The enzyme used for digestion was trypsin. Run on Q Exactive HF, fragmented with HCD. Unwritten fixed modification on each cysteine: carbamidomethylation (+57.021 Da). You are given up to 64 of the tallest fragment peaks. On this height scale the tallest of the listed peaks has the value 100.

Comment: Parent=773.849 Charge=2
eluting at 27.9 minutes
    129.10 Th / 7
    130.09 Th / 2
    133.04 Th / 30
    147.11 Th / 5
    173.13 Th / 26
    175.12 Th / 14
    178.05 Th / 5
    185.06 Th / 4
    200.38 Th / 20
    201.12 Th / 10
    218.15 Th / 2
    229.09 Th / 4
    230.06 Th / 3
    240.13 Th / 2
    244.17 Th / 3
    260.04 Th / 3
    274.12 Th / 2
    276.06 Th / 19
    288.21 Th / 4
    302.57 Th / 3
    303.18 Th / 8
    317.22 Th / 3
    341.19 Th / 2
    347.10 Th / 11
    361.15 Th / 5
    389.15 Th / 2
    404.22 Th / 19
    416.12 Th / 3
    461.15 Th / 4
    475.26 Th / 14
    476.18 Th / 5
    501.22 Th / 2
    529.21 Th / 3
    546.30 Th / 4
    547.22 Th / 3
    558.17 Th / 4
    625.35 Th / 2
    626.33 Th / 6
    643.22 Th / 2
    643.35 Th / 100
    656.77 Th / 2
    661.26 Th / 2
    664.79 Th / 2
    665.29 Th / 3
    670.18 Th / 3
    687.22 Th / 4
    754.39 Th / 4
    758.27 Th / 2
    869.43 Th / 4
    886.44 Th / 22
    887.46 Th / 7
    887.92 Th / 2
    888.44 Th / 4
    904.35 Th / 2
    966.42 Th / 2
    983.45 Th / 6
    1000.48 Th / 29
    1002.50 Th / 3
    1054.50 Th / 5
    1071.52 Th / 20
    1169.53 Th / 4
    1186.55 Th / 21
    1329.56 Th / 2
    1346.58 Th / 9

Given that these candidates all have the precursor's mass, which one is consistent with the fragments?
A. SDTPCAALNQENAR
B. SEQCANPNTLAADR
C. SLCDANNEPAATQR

Option C, SLCDANNEPAATQR. Matched b and y ion counts: 1 for A, 1 for B and 17 for C.

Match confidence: 99%
What each peak is:
C(cam) immonium: 133.04
a2: 173.13
y1: 175.12
b2: 201.12
NN internal: 229.09
PAA internal: 240.13
LC internal: 274.12
CD internal: 276.06
y2: 303.18
CDA internal: 347.10
b3: 361.15
LCD internal: 389.15
y3: 404.22
CDAN internal: 461.15
y4: 475.26
b4: 476.18
b5-H2O: 529.21
y5: 546.30
b5: 547.22
y6-NH3: 626.33
y6: 643.35
b6: 661.26
y12-H2O^2+: 664.79
y7-H2O: 754.39
b7-NH3: 758.27
y8: 886.44
b8: 904.35
y9-NH3: 983.45
y9: 1000.48
y10-NH3: 1054.50
y10: 1071.52
y11-NH3: 1169.53
y11: 1186.55
y12-NH3: 1329.56
y12: 1346.58